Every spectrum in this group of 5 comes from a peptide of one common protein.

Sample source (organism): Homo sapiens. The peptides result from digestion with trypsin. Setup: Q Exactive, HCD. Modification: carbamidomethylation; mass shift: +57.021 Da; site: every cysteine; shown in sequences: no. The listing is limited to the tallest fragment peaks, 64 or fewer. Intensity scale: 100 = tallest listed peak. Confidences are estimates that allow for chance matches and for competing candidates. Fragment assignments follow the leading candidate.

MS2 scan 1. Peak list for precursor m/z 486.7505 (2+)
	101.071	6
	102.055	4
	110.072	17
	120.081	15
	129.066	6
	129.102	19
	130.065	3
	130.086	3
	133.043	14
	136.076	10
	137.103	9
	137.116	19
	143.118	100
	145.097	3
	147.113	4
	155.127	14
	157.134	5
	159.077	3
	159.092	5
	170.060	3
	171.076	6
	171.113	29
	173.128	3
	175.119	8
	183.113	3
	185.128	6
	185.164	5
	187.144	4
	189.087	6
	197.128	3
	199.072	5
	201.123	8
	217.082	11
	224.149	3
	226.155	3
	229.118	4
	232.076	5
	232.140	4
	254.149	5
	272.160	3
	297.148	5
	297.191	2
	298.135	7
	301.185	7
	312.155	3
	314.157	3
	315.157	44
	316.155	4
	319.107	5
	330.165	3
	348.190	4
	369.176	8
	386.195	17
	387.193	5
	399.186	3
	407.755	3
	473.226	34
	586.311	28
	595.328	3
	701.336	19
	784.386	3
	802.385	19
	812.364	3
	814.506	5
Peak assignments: y1 = 155.127 | y2 = 315.157 | y3 = 386.195 | y4 = 473.226 | y5 = 586.311 | y6 = 701.336 | y7 = 802.385 | b2 = 171.113 | b3 = 272.160 | y1-H2O = 137.116 | y2-H2O = 297.148 | b3-H2O = 254.149 | b4-H2O = 369.176 | a2 = 143.118 | internal SA = 159.077 | internal LS-CO = 173.128 | internal LS-H2O = 183.113 | internal TD-CO = 189.087 | internal TD-H2O = 199.072 | internal LS = 201.123 | internal TD = 217.082 | internal DL = 229.118 | internal AC = 232.076 | internal LTD-H2O = 312.155 | internal SAC = 319.107 | internal LTD = 330.165 | immonium C(cam) = 133.043
What it could be:
- GLTDLSACK[+8.0142] 0.99

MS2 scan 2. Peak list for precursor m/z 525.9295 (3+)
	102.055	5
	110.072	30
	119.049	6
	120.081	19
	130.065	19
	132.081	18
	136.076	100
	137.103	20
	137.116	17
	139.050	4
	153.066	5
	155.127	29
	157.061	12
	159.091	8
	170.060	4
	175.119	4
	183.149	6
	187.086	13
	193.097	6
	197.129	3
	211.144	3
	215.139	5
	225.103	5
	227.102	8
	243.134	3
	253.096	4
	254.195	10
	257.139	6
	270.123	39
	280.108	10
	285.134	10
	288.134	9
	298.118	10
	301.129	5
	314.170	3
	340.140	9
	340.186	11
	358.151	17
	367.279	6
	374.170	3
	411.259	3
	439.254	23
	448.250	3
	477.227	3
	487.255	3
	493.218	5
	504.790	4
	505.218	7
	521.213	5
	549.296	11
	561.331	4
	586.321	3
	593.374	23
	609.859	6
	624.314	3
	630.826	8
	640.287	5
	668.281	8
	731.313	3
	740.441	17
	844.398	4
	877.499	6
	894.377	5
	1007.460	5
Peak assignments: y1 = 155.127 | y2 = 254.195 | y3 = 367.279 | y5 = 593.374 | y6 = 740.441 | y7 = 877.499 | y7 2+ = 439.254 | y9 2+ = 549.296 | y10 2+ = 630.826 | y1-H2O = 137.116 | b2-H2O = 298.118 | a1 = 102.055 | a2 = 288.134 | internal EL-CO = 215.139 | internal PE = 227.102 | internal EL = 243.134 | internal HF-CO = 257.139 | internal HF = 285.134 | internal YH = 301.129 | internal PEL = 340.186 | internal GYH = 358.151 | internal FPE = 374.170 | internal FPEL = 487.255 | internal GYHF = 505.218 | internal YGYH = 521.213 | immonium H = 110.072 | immonium F = 120.081 | immonium Y = 136.076 | immonium W = 159.091
What it could be:
- EWYGYHFPELVK[+8.0142] 0.99

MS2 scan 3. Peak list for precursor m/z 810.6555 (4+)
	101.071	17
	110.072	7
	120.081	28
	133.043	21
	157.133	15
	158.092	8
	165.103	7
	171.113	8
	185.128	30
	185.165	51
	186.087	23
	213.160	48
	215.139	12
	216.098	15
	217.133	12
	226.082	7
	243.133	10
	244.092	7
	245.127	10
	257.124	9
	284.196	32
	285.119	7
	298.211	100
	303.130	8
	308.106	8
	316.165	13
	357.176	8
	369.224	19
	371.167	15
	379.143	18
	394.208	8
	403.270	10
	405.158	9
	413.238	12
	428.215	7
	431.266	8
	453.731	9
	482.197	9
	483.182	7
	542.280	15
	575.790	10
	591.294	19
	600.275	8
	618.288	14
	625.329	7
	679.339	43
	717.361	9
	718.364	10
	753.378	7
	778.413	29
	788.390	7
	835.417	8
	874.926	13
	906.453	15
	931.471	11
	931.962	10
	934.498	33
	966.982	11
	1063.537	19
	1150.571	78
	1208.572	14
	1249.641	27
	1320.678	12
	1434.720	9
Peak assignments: y1 = 185.128 | y2 = 298.211 | y3 = 413.238 | y4 = 542.280 | y5 = 679.339 | y6 = 778.413 | y8 = 934.498 | y9 = 1063.537 | y10 = 1150.571 | y10 2+ = 575.790 | y11 = 1249.641 | y11 2+ = 625.329 | y12 = 1320.678 | y13 = 1434.720 | y14 2+ = 753.378 | y16 2+ = 874.926 | y17 2+ = 931.471 | y18 2+ = 966.982 | b2 = 213.160 | b3 = 284.196 | b4 = 431.266 | b5 = 591.294 | b7 = 835.417 | b8 = 906.453 | b11 = 1208.572 | a2 = 185.165 | a4 = 403.270 | internal NA-CO = 158.092 | internal VA = 171.113 | internal NA = 186.087 | internal LE-CO = 215.139 | internal SQ = 216.098 | internal PF-CO = 217.133 | internal EN-H2O = 226.082 | internal LE = 243.133 | internal EN = 244.092 | internal PF = 245.127 | internal ANA = 257.124 | internal SSQ-H2O = 285.119 | internal SSQ = 303.130 | internal FC = 308.106 | internal PFA = 316.165 | internal LEN = 357.176 | internal NANA = 371.167 | internal AFC = 379.143 | internal FCP = 405.158 | internal ALEN = 428.215 | internal PFASSQ = 618.288 | immonium Q = 101.071 | immonium H = 110.072 | immonium F = 120.081 | immonium C(cam) = 133.043
What it could be:
- LVAFCPFASSQVALENANAVSEGVVHEDLR[+10.0083] 0.99

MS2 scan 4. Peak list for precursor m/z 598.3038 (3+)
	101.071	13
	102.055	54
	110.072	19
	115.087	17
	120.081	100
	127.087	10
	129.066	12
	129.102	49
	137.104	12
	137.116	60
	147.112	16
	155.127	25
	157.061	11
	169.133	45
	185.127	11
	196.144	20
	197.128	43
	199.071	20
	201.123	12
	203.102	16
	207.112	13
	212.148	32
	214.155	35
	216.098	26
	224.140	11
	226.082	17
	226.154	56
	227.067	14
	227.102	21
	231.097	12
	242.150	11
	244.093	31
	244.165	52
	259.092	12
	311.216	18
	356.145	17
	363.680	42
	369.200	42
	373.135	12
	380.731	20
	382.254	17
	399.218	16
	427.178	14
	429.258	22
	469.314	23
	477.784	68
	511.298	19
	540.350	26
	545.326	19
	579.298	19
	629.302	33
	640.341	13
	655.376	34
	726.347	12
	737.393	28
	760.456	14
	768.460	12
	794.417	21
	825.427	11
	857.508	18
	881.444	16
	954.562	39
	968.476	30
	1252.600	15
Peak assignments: y1 = 155.127 | y2 = 212.148 | y3 = 311.216 | y4 = 382.254 | y5 = 511.298 | y6 = 640.341 | y7 = 737.393 | y7 2+ = 369.200 | y8 = 794.417 | y9 = 881.444 | y10 = 968.476 | b5 = 629.302 | b6 = 726.347 | b6 2+ = 363.680 | b7 = 825.427 | y1-H2O = 137.116 | a2 = 207.112 | internal EEP = 356.145 | immonium E = 102.055 | immonium F = 120.081
What it could be:
- FSK[+8.0142]EEPVSSGPEEAVGK[+8.0142] 0.99

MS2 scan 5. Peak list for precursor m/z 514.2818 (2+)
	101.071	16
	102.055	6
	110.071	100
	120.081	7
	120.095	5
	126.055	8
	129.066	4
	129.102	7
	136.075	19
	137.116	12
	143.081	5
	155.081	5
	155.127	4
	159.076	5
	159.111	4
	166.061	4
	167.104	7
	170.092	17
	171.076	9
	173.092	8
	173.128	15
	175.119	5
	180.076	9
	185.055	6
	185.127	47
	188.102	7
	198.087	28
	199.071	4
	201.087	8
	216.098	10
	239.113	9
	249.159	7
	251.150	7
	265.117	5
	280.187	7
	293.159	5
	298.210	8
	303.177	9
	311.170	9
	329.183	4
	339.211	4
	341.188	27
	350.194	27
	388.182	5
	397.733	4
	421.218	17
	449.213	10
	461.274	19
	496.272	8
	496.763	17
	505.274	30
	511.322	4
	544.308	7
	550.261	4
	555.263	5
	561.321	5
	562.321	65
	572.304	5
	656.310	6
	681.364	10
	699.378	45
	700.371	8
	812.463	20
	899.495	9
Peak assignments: y1 = 185.127 | y2 = 298.210 | y3 = 461.274 | y4 = 562.321 | y5 = 699.378 | y5 2+ = 350.194 | y6 = 812.463 | y7 = 899.495 | b2 = 216.098 | b3 = 329.183 | y4-H2O = 544.308 | y5-H2O = 681.364 | y5-H2O 2+ = 341.188 | y6-H2O 2+ = 397.733 | b2-H2O = 198.087 | b2-NH3 = 199.071 | b3-H2O = 311.170 | b4-NH3 = 449.213 | b5-NH3 = 550.261 | a1 = 101.071 | a2 = 188.102 | precursor-H2O 2+ = 505.274 | internal HT = 239.113 | internal LH = 251.150 | internal TY = 265.117 | immonium H = 110.071 | immonium Y = 136.075
What it could be:
- QSLHTYLR[+10.0083] 0.99

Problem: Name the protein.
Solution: Nucleolar protein 56 (NOP56, O00567).

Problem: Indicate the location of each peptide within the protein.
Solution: LVAFCPFASSQVALENANAVSEGVVHEDLR (48-77), GLTDLSACK (135-143), EWYGYHFPELVK (191-202), QSLHTYLR (279-286), FSKEEPVSSGPEEAVGK (562-578).

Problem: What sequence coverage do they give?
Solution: 13%, that is 76 of 594 residues.